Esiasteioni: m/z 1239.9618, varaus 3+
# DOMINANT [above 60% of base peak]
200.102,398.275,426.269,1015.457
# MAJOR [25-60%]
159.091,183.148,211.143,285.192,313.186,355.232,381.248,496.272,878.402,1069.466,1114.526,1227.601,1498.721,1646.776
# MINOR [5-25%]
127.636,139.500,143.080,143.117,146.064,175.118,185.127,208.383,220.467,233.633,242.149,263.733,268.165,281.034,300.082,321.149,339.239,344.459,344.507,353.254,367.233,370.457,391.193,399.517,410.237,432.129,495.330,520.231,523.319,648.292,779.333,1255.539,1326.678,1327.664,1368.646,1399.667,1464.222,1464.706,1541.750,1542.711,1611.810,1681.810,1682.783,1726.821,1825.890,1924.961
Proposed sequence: AAGLLPLGVEGENSADWIVVDLGDVIVHVMQEESR 99%
Modified residues: none
Chemical formula: C163H261N43O54S
Theoretical neutral mass: 3716.8720 Da
Precursor error: -2.3 ppm
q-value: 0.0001
Protein match: Ribosomal silencing factor RsfS (rsfS, P0AAT6)
Assigned peaks: 143.080 b2, 159.091 imm. W, 175.118 y1, 183.148 internal LP-CO, 200.102 b3, 211.143 internal LP, 242.149 internal AGL, 268.165 internal PLG, 285.192 a4, 313.186 b4, 355.232 internal AGLL, 367.233 internal PLGV, 381.248 internal GLLP, 391.193 y3, 398.275 a5, 426.269 b5, 495.330 a6, 496.272 internal PLGVE, 520.231 y4, 523.319 b6, 648.292 y5, 779.333 y6, 878.402 y7, 1015.457 y8, 1114.526 y9, 1227.601 y10, 1326.678 y11, 1498.721 y13, 1541.750 y28 2+, 1611.810 y14, 1726.821 y15, 1825.890 y16, 1924.961 y17

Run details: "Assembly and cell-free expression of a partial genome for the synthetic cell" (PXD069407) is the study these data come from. A multicistronic plasmid carrying several genes relevant to a synthetic cell, forming a partial minimal genome, was expressed in the recombinant PURE cell-free system. Conditions of this sample: material: cell-free expression reaction (PURE system); time: 16 h at 37 °C; extract: tryptic digest. Proteins were cut into peptides with trypsin. Mass spectrometer: Q Exactive.